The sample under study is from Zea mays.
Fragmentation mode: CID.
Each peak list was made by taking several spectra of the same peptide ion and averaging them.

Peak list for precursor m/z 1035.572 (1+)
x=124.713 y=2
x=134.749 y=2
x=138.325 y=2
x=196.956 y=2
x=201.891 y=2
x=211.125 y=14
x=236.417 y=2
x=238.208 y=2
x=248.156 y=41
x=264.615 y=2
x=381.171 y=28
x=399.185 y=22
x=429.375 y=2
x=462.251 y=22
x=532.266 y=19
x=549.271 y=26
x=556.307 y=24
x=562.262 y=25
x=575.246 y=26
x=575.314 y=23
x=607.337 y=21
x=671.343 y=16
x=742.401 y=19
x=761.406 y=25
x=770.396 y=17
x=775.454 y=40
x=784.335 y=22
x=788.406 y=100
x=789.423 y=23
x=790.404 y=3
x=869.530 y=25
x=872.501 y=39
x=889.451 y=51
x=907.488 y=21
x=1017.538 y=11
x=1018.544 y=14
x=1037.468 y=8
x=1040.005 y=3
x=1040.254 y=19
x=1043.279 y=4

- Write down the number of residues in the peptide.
  The peptide is 9 residues long.

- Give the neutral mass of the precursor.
  1034.565 Da, the result of (m/z minus 1.00728) times 1.

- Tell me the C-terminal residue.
  Lysine, written K.

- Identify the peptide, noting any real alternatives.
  {"YPLISDVTK": "99%"}

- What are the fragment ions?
  b7 at 788.406 | b8 at 889.451 | y2 at 248.156 | y7 at 775.454 | y8 at 872.501 | y5 at 549.271 | b5-18 at 556.307 | y4 at 462.251 | y5-17 at 532.266 | b7-18 at 770.396 | b6-18 at 671.343 | precursor-17 at 1018.544 | precursor-18 at 1017.538

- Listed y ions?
  y2, y4, y5, y7 and y8.